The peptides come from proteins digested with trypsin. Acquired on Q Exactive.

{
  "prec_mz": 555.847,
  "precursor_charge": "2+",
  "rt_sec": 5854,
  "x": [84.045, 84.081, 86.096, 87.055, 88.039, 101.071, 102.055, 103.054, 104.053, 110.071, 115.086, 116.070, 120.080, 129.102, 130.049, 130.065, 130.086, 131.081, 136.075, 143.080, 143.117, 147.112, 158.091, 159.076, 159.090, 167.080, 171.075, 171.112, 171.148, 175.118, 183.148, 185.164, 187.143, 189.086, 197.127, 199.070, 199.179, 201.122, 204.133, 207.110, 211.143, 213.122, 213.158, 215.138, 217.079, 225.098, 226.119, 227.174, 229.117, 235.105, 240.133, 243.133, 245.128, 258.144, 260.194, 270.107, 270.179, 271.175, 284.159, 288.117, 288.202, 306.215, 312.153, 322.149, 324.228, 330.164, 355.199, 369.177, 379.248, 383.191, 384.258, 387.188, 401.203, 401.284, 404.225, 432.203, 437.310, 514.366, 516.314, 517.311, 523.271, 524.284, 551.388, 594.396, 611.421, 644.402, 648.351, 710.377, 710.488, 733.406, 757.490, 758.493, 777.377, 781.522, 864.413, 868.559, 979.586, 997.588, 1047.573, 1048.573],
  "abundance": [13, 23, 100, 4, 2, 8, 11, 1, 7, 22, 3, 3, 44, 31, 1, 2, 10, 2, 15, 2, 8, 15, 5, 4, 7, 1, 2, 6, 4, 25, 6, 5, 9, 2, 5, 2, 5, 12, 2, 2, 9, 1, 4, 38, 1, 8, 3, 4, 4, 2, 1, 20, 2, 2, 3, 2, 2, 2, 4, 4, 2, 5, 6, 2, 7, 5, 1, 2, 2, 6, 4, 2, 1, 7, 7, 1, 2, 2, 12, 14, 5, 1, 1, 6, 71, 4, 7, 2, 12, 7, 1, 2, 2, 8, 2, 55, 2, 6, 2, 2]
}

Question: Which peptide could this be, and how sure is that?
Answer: LESAVPLLLR (confidence 0.99)

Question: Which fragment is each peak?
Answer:
mz,ion
84.05,E-H2O immonium
86.10,L/I immonium
102.06,E immonium
131.08,int. SA-CO
143.12,int. AV-CO
158.09,y(1)-NH3
159.08,int. SA
171.11,int. AV
175.12,y(1)
183.15,int. PL-CO
189.09,int. ES-CO
197.13,int. VP
199.07,int. ES-H2O
199.18,int. LL-CO
211.14,int. PL
215.14,a(2)
217.08,int. ES
227.17,int. LL
240.13,int. SAV-H2O
243.13,b(2)
258.14,int. SAV
270.11,int. ESA-H2O
271.18,y(2)-NH3
288.12,int. ESA
288.20,y(2)
306.22,y(5)++
312.15,b(3)-H2O
324.23,int. PLL
330.16,b(3)
383.19,b(4)-H2O
384.26,y(3)-NH3
387.19,int. ESAV
401.20,b(4)
401.28,y(3)
437.31,int. PLLL
514.37,y(4)
594.40,y(5)-NH3
611.42,y(5)
710.49,y(6)
781.52,y(7)
868.56,y(8)
979.59,y(9)-H2O

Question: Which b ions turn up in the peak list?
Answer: b2, b3 and b4.

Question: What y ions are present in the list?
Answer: y1, y2, y3, y4, y5, y6, y7 and y8.